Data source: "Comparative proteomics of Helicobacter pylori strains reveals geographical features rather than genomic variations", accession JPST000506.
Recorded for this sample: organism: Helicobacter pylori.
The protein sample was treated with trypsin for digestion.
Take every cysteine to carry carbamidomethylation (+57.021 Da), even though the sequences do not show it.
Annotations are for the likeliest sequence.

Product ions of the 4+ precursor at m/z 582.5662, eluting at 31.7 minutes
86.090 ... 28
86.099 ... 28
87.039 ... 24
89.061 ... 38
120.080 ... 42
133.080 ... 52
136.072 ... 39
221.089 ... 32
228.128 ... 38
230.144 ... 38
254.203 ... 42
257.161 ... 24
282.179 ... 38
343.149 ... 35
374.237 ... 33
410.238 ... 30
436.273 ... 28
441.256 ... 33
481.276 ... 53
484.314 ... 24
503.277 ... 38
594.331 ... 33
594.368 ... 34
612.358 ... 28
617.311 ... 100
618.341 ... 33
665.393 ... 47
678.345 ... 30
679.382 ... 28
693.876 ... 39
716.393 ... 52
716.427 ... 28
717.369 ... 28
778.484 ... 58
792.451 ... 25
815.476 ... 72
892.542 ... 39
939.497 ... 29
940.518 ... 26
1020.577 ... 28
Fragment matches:
374.237,y3
503.277,y4
617.311,y5
716.393,y6
815.476,y7
282.179,b3
481.276,b5
594.368,b6
665.393,b7
778.484,b8
892.542,b9
1020.577,b11
257.161,y2-H2O
221.089,internal-GY
410.238,internal-PLAQ
86.099,imm(L/I)
Candidates, best first:
1. APLAQIAINAGYDGGVVVNEVQK with an M+1 precursor [90%]
Modifications: none
Calculated mass: 2325.2329 Da
Intensity explained: 47%
Residues whose order the peaks leave open: A1-L3, A4-Q5, A10-G11, Y12-V16, V21-K23